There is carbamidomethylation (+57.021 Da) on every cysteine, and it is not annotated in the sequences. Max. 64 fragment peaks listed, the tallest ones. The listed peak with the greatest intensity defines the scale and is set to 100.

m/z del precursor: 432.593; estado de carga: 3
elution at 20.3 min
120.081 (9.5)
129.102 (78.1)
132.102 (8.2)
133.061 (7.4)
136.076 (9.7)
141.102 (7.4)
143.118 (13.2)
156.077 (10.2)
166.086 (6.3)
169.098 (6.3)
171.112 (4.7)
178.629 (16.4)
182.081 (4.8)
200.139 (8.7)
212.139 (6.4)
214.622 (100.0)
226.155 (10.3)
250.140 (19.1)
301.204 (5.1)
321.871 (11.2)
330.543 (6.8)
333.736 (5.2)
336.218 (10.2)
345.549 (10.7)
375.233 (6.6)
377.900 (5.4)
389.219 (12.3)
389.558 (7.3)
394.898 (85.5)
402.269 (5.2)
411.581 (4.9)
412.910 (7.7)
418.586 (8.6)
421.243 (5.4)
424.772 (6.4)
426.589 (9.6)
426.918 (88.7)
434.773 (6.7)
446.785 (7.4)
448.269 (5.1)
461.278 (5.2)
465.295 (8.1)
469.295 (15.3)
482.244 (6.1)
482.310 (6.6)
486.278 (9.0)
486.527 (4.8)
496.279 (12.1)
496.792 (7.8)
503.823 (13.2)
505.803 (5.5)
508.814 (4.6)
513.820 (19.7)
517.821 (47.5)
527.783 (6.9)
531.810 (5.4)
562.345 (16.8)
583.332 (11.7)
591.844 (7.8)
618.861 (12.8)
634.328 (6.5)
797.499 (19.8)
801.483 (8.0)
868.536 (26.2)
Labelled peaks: 132.102: y1, 171.112: y2-H2O, 214.622: b3 2+, 250.140: b4 2+, 426.589: prec-H2O 3+, 426.918: prec-NH3 3+, 434.773: y9 2+, 482.244: b4-NH3, 496.279: b9-NH3 2+, 797.499: y8, 868.536: y9
Suggested sequence: RRDAPAGRKVGL
Confidence: fair, 70%
Observed mass: 1294.757 Da

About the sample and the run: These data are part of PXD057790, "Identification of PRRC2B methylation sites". Taxon: Homo sapiens. Experimental condition: strain: HEK 293T; extract: chymotrypsin digest. Protease used: chymotrypsin. Spectra were acquired by HCD fragmentation; the instrument was Q Exactive.